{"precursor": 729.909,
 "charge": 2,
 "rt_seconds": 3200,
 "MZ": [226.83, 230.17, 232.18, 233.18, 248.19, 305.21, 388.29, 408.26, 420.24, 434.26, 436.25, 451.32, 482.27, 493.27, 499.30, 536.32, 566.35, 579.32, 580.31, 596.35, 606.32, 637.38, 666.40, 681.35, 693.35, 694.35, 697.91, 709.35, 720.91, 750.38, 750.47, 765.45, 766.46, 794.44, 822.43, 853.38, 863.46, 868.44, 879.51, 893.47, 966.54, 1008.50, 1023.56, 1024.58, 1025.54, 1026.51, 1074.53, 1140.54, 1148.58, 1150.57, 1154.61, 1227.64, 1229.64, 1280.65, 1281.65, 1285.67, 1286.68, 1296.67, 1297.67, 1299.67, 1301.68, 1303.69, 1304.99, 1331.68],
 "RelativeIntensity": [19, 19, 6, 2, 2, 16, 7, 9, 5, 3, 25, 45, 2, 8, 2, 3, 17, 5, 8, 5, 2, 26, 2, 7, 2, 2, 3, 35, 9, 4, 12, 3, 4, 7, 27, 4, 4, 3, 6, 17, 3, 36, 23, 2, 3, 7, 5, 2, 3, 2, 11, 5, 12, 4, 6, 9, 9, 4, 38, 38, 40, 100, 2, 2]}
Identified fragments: y1 +K[+304.2071] = 451.32 | y2 +D = 566.35 | y3 +A = 637.38 | y4 +I = 750.47 | y5 +E = 879.51 | y6 +S = 966.54 | y7 +G = 1023.56 | b1 +[+304.2071]-M = 436.25 | b2 +G = 493.27 | b3 +S = 580.31 | b4 +E = 709.35 | b5 +I = 822.43 | b6 +A = 893.47 | b7 +D = 1008.50 | a1 = 408.26 | a4 = 681.35 | a5 = 794.44 | precursor-18^2+ = 720.91 | intact tag = 305.21
Sequence: [+304.2071]-MGSEIADK[+304.2071]
Confidence in the match: firm
Theoretical neutral mass: 1457.8045 Da; Bonds covered: 7 of 7; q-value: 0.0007; Order not fixed by the main ion series: none

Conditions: The peptides come from proteins digested with trypsin. The instrument was Orbitrap Fusion Lumos.